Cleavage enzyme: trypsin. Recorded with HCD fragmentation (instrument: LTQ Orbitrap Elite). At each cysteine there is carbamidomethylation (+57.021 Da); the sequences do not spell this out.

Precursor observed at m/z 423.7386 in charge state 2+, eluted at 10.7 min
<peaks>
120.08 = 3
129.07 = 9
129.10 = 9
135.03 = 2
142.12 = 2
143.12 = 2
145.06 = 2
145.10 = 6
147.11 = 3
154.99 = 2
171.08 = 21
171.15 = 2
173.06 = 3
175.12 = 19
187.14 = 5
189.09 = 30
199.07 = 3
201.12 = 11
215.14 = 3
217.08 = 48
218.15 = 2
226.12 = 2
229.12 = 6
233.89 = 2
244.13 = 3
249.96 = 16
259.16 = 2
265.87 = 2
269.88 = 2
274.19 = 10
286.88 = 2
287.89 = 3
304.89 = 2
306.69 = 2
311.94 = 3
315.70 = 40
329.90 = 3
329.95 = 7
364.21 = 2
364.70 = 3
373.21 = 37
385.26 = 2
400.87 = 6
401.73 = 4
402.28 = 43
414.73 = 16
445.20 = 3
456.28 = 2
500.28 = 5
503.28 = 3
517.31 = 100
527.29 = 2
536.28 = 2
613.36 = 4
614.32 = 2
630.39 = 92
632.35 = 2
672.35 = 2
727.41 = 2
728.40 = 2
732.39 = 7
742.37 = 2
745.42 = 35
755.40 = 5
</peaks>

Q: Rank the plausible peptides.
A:
* TDIDKVR (prob. 99%)

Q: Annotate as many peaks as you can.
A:
175.12 y1
274.19 y2
402.28 y3
517.31 y4
259.16 y4++
630.39 y5
315.70 y5++
745.42 y6
373.21 y6++
217.08 b2
445.20 b4
385.26 y3-NH3
500.28 y4-NH3
306.69 y5-H2O++
727.41 y6-H2O
728.40 y6-NH3
364.21 y6-H2O++
364.70 y6-NH3++
199.07 b2-H2O
189.09 a2
414.73 parent-H2O++
201.12 int. DI-CO
229.12 int. DI
244.13 int. DK
456.28 int. IDKV

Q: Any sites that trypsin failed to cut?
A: Cleavage was missed after K5, for a total of 1.

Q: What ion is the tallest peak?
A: Ion: y4. m/z: 517.31. Corresponds to the last 4 residues (DKVR), charge 1+.

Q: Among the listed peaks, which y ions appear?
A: y1, y2, y3, y4, y5 and y6.

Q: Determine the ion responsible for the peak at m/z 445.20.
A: Identity of m/z 445.20: b4 - the first 4 residues (TDID), charge 1+.